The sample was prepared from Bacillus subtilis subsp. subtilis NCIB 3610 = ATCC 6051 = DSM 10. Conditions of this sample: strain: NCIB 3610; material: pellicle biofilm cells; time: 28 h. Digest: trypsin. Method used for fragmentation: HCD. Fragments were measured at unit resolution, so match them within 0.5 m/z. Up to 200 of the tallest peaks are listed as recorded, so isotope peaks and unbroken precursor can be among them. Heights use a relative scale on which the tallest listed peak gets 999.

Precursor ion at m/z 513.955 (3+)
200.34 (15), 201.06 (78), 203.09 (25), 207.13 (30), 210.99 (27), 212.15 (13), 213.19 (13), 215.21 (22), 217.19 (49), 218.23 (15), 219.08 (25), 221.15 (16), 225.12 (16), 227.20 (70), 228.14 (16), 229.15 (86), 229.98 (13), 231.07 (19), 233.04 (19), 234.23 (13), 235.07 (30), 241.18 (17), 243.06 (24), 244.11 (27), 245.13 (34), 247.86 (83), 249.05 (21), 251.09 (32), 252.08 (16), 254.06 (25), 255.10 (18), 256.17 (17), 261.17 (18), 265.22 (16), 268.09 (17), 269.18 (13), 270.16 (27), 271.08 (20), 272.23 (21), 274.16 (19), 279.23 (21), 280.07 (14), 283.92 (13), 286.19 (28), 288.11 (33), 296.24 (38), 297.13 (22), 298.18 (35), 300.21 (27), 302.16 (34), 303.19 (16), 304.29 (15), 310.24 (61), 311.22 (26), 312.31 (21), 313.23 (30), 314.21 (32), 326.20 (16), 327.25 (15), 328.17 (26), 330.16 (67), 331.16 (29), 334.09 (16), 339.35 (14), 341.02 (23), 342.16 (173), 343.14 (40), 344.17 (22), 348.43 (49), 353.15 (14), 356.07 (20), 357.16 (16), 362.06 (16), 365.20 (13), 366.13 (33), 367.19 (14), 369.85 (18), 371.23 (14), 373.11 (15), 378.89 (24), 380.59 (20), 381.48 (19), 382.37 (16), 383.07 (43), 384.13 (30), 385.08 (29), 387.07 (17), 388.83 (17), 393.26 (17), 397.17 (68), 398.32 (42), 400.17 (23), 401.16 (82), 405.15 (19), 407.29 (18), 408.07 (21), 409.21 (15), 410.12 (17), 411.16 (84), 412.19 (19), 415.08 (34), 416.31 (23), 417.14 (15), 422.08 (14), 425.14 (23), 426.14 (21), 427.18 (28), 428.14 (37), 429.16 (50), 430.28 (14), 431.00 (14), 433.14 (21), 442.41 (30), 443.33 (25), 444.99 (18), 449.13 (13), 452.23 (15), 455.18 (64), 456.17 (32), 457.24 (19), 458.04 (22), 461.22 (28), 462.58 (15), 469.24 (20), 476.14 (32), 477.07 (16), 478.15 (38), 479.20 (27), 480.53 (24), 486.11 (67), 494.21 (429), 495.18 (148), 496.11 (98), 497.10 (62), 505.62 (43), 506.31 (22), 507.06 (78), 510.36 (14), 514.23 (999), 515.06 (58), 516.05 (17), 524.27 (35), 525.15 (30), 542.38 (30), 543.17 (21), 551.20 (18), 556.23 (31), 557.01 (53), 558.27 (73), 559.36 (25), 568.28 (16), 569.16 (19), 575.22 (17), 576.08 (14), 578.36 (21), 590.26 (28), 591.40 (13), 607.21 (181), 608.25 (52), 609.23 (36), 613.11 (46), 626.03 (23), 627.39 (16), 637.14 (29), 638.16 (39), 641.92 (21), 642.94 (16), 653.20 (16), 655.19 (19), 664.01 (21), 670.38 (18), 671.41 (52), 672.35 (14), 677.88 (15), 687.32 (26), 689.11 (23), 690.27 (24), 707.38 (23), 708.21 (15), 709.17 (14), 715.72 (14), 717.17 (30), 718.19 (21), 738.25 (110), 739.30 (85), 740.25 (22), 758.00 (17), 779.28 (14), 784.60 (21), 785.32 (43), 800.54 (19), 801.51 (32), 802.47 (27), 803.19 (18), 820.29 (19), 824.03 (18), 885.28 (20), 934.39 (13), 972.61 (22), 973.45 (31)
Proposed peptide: LIDLLSFMLPSYK
Confidence in the match: very strong
Next best: none
Calculated mass: 1538.8418 Da | Share of listed intensity explained: 20% | Bonds covered: 9 of 12 | Measured neutral mass: 1538.843 Da | Order not shown by the fragments: S6-F7, Y12-K13
What each peak is: 227.20 is b2 | 247.86 is y4²⁺ | 310.24 is y2 | 342.16 is b3 | 397.17 is y3 | 455.18 is b4 | 494.21 is y4 | 495.18 is y4 isotope | 524.27 is b9²⁺ | 568.28 is b5 | 607.21 is y5 | 608.25 is y5 isotope | 738.25 is y6